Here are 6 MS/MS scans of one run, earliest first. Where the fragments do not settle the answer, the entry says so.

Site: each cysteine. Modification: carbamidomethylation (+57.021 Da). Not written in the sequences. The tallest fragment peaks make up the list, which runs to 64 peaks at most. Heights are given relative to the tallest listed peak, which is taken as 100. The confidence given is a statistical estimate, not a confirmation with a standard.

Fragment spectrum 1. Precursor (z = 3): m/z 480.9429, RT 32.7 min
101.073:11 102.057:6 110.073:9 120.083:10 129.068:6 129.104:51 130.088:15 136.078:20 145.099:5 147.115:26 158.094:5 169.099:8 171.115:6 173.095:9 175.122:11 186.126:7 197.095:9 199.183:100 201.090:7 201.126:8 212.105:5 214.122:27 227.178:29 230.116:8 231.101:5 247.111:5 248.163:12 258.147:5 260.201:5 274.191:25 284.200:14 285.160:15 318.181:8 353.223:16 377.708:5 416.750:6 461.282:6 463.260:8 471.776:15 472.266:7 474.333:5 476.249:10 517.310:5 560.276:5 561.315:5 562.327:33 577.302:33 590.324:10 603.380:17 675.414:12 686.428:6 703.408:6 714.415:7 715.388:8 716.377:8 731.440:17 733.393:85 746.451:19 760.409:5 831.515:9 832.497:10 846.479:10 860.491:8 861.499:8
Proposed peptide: unassigned

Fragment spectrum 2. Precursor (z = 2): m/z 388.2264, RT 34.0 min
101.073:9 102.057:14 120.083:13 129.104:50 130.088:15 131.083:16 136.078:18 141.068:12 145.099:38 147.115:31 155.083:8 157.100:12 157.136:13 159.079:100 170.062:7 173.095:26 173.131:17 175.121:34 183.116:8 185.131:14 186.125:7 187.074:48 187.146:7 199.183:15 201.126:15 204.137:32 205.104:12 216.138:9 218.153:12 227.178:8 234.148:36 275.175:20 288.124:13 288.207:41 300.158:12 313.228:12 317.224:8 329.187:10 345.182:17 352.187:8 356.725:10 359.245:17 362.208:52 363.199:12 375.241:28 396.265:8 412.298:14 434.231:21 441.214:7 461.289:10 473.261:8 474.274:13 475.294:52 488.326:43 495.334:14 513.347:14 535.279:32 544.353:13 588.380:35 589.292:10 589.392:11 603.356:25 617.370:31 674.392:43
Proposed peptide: TGELSIR, high, 95%
Fragment ions:
* 102.06 = immonium E
* 131.08 = a2
* 141.07 = b2-18
* 159.08 = b2
* 175.12 = y1
* 288.12 = b3
* 288.21 = y2
* 329.19 = y6-17^2+
* 375.24 = y3
* 488.33 = y4
* 617.37 = y5
* 674.39 = y6
Likely co-fragmented peptide: DALLSAGK (2+, m/z 387.72): y1 147.12, b2 187.07, y2 204.14, y3 275.18, b3 300.16, y4 362.21, y5 475.29, y6 588.38

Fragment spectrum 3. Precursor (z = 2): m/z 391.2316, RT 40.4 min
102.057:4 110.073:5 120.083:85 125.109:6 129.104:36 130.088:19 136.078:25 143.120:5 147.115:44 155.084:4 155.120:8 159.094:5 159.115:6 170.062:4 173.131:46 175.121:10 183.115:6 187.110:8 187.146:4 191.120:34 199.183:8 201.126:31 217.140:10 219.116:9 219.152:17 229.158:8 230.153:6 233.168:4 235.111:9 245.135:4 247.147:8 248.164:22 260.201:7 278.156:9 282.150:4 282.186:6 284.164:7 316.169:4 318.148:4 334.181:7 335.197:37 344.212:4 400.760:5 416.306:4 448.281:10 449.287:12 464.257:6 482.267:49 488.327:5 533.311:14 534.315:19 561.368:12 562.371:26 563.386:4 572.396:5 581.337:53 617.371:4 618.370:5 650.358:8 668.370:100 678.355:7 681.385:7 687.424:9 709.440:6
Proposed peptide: LSVFSTK, very high, 98%
Fragment ions:
* 120.08 = immonium F
* 129.10 = y1-18
* 130.09 = y1-17
* 147.12 = y1
* 159.12 = internal SV-28
* 173.13 = a2
* 183.12 = b2-18
* 187.11 = internal SV
* 201.13 = b2
* 219.15 = internal VF-28
* 230.15 = y2-18
* 235.11 = internal FS
* 247.15 = internal VF
* 248.16 = y2
* 282.19 = b3-18
* 316.17 = internal SVF-18
* 334.18 = internal SVF
* 335.20 = y3
* 464.26 = y4-18
* 482.27 = y4
* 581.34 = y5
* 650.36 = y6-18
* 668.37 = y6

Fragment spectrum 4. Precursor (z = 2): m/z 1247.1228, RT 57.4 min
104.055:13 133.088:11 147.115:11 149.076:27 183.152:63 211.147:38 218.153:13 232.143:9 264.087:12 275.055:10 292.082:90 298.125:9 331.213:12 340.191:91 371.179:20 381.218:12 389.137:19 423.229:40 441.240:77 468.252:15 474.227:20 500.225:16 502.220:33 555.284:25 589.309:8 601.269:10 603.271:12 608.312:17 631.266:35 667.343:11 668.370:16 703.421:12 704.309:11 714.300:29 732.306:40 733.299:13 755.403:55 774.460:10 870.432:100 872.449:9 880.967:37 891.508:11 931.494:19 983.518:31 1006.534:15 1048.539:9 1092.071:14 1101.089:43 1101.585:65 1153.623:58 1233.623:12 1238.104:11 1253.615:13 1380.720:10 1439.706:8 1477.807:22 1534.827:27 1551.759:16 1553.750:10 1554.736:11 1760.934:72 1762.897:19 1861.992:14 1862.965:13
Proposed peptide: no confident match

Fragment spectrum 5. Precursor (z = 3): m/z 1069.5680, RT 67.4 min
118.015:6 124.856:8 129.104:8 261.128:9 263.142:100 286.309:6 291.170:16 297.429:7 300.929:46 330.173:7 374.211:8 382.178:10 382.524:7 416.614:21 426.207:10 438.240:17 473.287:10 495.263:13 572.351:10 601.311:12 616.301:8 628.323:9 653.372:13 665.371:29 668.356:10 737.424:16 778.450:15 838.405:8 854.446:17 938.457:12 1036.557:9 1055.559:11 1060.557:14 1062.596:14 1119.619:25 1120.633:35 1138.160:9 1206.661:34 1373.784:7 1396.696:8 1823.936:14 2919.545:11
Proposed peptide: none found

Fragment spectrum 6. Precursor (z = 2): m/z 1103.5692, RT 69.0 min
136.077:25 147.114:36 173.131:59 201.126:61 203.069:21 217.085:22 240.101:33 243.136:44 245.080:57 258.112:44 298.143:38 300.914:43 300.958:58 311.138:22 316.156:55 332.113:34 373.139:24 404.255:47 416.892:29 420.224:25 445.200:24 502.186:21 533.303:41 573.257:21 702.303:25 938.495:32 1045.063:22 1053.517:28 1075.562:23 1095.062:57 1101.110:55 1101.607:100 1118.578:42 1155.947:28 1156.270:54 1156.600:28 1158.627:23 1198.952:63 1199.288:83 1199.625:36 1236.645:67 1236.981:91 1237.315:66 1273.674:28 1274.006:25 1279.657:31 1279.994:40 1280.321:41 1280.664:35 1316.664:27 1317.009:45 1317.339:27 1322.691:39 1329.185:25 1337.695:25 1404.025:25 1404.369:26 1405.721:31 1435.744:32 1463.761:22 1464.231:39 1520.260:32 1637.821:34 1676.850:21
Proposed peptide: no confident match

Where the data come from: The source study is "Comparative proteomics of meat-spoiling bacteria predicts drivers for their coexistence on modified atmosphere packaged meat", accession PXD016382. Recorded for this sample: material: bacterial cells; medium: meat simulation medium; time: exponential growth phase. Peptides were produced with trypsin as the protease. Note that the data were acquired on Q Exactive HF-X with HCD fragmentation.